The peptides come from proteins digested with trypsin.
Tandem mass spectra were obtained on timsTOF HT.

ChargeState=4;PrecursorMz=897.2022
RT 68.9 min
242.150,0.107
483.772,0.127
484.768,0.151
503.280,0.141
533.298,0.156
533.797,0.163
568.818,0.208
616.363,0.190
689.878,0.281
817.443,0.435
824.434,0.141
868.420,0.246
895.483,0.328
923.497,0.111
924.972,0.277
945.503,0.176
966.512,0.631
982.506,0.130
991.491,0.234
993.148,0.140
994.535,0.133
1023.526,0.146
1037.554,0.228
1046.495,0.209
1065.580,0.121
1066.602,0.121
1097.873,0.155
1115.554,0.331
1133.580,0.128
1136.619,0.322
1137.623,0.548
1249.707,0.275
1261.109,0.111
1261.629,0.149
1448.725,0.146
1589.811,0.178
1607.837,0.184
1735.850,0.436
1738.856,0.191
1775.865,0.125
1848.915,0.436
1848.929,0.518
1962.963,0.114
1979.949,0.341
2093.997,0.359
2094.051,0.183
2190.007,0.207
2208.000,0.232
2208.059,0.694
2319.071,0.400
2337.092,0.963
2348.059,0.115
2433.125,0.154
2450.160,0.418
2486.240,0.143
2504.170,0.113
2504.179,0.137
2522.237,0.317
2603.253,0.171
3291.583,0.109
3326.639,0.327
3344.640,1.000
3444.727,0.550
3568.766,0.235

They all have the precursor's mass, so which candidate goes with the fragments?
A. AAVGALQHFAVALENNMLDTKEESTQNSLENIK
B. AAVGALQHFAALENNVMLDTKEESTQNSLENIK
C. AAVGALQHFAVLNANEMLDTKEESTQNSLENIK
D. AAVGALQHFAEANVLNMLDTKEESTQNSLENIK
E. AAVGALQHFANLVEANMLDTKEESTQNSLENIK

Which one? A, AAVGALQHFAVALENNMLDTKEESTQNSLENIK. Match counts for b and y ions: 27 for A, 17 for B, 19 for C, 17 for D and 17 for E.

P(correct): 99%
Peak labels: 242.15 -> b3, 503.28 -> y4, 533.30 -> b11++, 533.80 -> b11++ iso1, 568.82 -> b12++, 616.36 -> y5, 689.88 -> b14++, 817.44 -> y7, 868.42 -> y15++, 895.48 -> b9, 924.97 -> y16++, 945.50 -> y8, 966.51 -> b10, 1065.58 -> b11, 1115.55 -> y30+++, 1133.58 -> y10, 1136.62 -> b12, 1249.71 -> b13, 1261.11 -> y22++, 1261.63 -> b24-H2O++, 1589.81 -> b16-NH3, 1735.85 -> y15, 1848.92 -> y16, 1962.96 -> y17-NH3, 1979.95 -> y17, 2094.00 -> y18, 2190.01 -> y19-H2O, 2208.06 -> y19, 2319.07 -> y20-H2O, 2337.09 -> y20, 2433.13 -> y21-NH3, 2450.16 -> y21, 2504.18 -> y22-NH3, 2522.24 -> b24-H2O, 2603.25 -> y23-NH3, 3326.64 -> b31, 3344.64 -> y30